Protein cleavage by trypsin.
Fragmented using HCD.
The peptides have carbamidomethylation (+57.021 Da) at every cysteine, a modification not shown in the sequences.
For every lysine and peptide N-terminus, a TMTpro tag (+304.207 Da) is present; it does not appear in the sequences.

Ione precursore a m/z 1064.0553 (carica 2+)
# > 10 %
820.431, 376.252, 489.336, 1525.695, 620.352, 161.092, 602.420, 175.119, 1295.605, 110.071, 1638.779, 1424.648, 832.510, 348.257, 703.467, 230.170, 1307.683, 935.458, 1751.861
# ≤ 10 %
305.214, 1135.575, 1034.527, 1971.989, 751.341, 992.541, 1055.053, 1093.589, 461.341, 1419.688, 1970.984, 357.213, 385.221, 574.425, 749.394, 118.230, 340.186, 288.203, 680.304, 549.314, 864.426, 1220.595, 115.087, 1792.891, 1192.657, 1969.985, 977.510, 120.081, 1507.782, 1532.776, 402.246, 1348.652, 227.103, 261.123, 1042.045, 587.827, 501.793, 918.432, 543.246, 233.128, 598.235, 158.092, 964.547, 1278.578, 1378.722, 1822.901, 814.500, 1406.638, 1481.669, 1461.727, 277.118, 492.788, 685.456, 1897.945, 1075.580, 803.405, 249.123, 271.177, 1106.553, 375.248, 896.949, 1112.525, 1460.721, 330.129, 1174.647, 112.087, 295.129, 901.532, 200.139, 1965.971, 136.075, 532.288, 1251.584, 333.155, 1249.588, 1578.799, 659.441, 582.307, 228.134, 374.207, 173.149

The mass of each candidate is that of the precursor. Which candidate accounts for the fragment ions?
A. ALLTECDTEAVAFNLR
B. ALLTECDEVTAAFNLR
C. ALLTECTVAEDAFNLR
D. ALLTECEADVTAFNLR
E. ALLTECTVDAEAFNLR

(E)

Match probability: 99%
Fragment annotation:
112.09	Imm-R-NH3
120.08	Imm-F
158.09	y1-NH3
175.12	y1
200.14	NL-CO internal
228.13	NL internal
271.18	y2-NH3
288.20	y2
305.21	cleaved tag
333.16	AFN internal
348.26	a1
376.25	b1
385.22	y3-NH3
402.25	y3
461.34	a2
489.34	b2
532.29	y4-NH3
549.31	y4
574.43	a3
602.42	b3
620.35	y5
685.46	b4-H2O
703.47	b4
749.39	y6
803.41	y7-NH3
814.50	b5-H2O
820.43	y7
832.51	b5
918.43	y8-NH3
935.46	y8
964.55	a6
992.54	b6
1034.53	y9
1055.05	precursor-H2O^2
1075.58	b7-H2O
1093.59	b7
1135.58	y10
1174.65	b8-H2O
1192.66	b8
1278.58	y11-NH3
1295.61	y11
1307.68	b9
1378.72	b10
1406.64	y12-H2O
1424.65	y12
1525.70	y13
1578.80	b12
1638.78	y14
1751.86	y15
1822.90	b14-NH3